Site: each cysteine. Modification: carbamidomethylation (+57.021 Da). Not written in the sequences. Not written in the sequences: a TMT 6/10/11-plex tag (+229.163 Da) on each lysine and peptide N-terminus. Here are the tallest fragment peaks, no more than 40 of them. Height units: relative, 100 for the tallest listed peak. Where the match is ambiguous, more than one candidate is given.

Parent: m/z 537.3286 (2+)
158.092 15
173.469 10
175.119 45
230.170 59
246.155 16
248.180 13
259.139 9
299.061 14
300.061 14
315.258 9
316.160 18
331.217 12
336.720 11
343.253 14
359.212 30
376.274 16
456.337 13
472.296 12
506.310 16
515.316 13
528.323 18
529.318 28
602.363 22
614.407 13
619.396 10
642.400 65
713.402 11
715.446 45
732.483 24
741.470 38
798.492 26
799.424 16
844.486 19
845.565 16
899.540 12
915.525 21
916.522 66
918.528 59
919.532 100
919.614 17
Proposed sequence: EIGLVGTR (firm, 99%)
PTMs: only the fixed ones
Calculated mass: 1072.6443 Da
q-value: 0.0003
Protein: K Homology domain-containing protein (CTHT_0000680, G0RYV2)
Location: 436-443
Measured neutral mass: 1072.643 Da
Residues the ladder does not order: none
Interpreted peaks:
y1: 175.119
y6: 602.363
y7: 715.446
b1: 359.212
b2: 472.296
b3: 529.318
b4: 642.400
b5: 741.470
b6: 798.492
b7: 899.540
y1-NH3: 158.092
y2-NH3: 259.139
y3-NH3: 316.160
a1: 331.217
a4: 614.407
parent-H2O++: 528.323
tag ion: 230.170

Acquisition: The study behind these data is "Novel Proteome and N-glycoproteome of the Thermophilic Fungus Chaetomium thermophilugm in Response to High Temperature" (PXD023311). Material from Thermochaetoides thermophila was analysed. Recorded for this sample: strain: CGMCC 3.17990; material: mycelium; medium: CCM medium; time: 3 days growth; temperature: 30, 50 and 55 °C mixed in one TMT set; fraction: 7. Peptides were produced with trypsin as the protease. Acquisition: HCD on Q Exactive Plus.